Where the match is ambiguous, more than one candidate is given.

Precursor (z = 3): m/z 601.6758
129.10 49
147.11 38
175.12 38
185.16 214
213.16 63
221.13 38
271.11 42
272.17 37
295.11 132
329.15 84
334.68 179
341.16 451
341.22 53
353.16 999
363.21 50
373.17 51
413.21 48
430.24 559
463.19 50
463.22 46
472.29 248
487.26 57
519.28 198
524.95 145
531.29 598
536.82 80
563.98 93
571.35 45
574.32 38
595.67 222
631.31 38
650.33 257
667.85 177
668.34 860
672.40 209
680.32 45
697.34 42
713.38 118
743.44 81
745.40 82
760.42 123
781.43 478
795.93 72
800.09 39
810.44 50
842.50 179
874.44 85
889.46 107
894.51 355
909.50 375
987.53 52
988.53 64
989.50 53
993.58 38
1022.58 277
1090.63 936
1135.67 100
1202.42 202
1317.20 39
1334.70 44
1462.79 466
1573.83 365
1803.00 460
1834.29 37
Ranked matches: {"LVQKEDPVILHTPTGR": "very strong"}
Calculated mass: 1802.0050 Da; Error: +0.3 ppm; Intensity explained: 64%; Cleavages seen: 12 of 15
Peak labels: 1090.63 [y10], 668.34 [y6], 531.29 [y5], 430.24 [y4], 781.43 [y7], 1462.79 [y13], 1803.00 [prec], 909.50 [b8], 1573.83 [y14-NH3], 894.51 [y8], 1022.58 [b9], 650.33 [y6-H2O], 595.67 [prec-H2O 3+], 185.16 [a2], 334.68 [y6 2+], 667.85 [y12 2+], 713.38 [b6], 1135.67 [b10], 563.98 [y15 3+], 536.82 [y10-H2O 2+], 795.93 [y14 2+], 213.16 [b2], 341.22 [b3], 373.17 [KED internal], 810.44 [b7], 413.21 [y4-NH3], 1334.70 [y12], 993.58 [y9], 175.12 [y1]

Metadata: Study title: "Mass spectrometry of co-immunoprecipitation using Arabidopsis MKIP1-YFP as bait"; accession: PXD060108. The specimen is from Arabidopsis thaliana. Co-immunoprecipitation with anti-YFP beads coupled to shotgun proteomics was used to identify proteins bound to the plastid protein MKIP1 in Arabidopsis lines expressing MKIP1-YFP, with untransformed wild-type (Col-0) plants as controls. Three independent experiments with multiple replicate plants were analysed separately. Digestion: trypsin. Run on Q Exactive. Where isotope peaks gave a fragment's charge, it was converted to its singly charged m/z.